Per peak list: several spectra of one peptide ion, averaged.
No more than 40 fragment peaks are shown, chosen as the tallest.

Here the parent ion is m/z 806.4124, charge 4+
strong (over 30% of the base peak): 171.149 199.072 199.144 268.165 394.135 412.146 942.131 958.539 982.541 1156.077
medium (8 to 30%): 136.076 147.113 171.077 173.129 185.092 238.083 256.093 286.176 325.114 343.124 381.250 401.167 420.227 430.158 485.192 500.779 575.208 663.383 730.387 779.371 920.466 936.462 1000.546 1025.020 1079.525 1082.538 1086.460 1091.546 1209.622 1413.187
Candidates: {"VVSLPSTDIFDAQDEKYRESVLPSNVSAR": "90%"}
Modified residues: none
Formula: C140H224N38O49
Calculated mass: 3221.6204 Da
Explained intensity: 45%
Peak identities:
730.387  y7
1025.020  y18(2+)
1082.538  y19(2+)
1156.077  y20(2+)
942.131  y25(3+)
199.144  b2
286.176  b3
268.165  b3-H2O
381.250  b4-H2O
171.149  a2
185.092  internal PS
401.167  internal PSTD
430.158  internal DAQD
136.076  Y immonium

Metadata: In terms of species, the sample is from Escherichia coli. Which fragmentation method? HCD.